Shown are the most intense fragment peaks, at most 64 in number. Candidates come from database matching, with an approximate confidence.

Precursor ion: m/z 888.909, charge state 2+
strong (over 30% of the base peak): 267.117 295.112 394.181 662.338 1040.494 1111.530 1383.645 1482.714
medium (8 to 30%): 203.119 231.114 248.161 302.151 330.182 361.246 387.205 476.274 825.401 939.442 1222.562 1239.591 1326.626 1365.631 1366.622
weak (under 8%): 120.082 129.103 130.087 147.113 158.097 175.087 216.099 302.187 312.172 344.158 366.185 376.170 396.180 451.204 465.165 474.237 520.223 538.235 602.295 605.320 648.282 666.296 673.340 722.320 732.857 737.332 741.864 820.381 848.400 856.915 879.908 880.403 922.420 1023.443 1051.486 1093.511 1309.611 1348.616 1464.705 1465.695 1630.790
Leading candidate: M[Oxidation]FVGSQATNYGEDLTK (0.99)
Modified residues: oxidation on M1
Monoisotopic mass: 1775.8036 Da
Cleavages seen: 14 of 15
Protein: Reticulocalbin-1 (RCN1, Q15293)
Observed mass: 1775.803 Da
Matched peaks: 147.11 = y1; 248.16 = y2; 361.25 = y3; 476.27 = y4; 605.32 = y5; 662.34 = y6; 825.40 = y7; 939.44 = y8; 1040.49 = y9; 1111.53 = y10; 1239.59 = y11; 1326.63 = y12; 1383.65 = y13; 1482.71 = y14; 741.86 = y14(2+); 295.11 = b2; 394.18 = b3; 451.20 = b4; 538.24 = b5; 666.30 = b6; 737.33 = b7; 129.10 = y1-H2O; 130.09 = y1-NH3; 922.42 = y8-NH3; 1093.51 = y10-H2O; 1222.56 = y11-NH3; 1365.63 = y13-H2O; 1366.62 = y13-NH3; 1464.71 = y14-H2O; 1465.70 = y14-NH3; 732.86 = y14-H2O(2+); 231.11 = b2-CH4SO; 330.18 = b3-CH4SO; 376.17 = b3-H2O; 387.21 = b4-CH4SO; 474.24 = b5-CH4SO; 520.22 = b5-H2O; 602.30 = b6-CH4SO; 648.28 = b6-H2O; 1051.49 = b10-CH4SO; 267.12 = a2; 366.19 = a3; 856.92 = parent-CH4SO(2+); 879.91 = parent-H2O(2+); 880.40 = parent-NH3(2+); 216.10 = int. SQ; 344.16 = int. GSQA; 465.17 = int. YGED; 120.08 = imm. F

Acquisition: The sample originates from Homo sapiens. For these spectra the fragmentation method was HCD.